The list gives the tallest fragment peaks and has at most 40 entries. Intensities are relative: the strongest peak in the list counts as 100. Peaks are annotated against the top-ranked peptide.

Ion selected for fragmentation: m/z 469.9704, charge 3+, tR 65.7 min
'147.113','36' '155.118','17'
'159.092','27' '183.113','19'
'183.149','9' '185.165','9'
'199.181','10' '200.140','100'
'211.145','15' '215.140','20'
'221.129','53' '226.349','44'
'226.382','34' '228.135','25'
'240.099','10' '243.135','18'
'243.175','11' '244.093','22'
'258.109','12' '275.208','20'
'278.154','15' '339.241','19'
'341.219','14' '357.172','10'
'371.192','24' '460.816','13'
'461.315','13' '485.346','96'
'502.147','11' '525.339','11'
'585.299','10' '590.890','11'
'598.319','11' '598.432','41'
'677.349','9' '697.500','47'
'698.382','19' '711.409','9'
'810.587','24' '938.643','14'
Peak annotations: 200.140 a2 | 485.346 y4 | 697.500 y6 | 598.432 y5 | 147.113 y1 | 228.135 b2 | 371.192 int. LEQ | 810.587 y7 | 215.140 int. LE-CO | 275.208 y2 | 339.241 int. PLK | 243.135 int. LE | 211.145 int. LP | 341.219 b3 | 938.643 y8 | 461.315 y8-NH3^2+ | 258.109 int. EQ | 243.175 y4^2+ | 598.319 b5 | 525.339 y9-H2O^2+ | 590.890 y10^2+ | 240.099 int. EQ-H2O | 711.409 b6 | 183.149 int. LP-CO
Leading candidate: NLLEQIVLPLKK
P(correct): 99%
Not ruled out: none found
Modified residues: none | Calculated monoisotopic mass: 1406.8861 Da | Precursor mass error: +2.3 ppm | Share of listed intensity explained: 65% | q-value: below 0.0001 | Protein match: Metastasis-associated in colon cancer protein 1 (MACC1, Q6ZN28) | Stretches of unproven order: N1-L2, P9-L10

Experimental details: Sample: Homo sapiens. Sample details: strain: MCF7; material: cells; extract: pan-14-3-3 immunoprecipitation. Digestion enzyme: trypsin. Instrument: Orbitrap Exploris 480, HCD.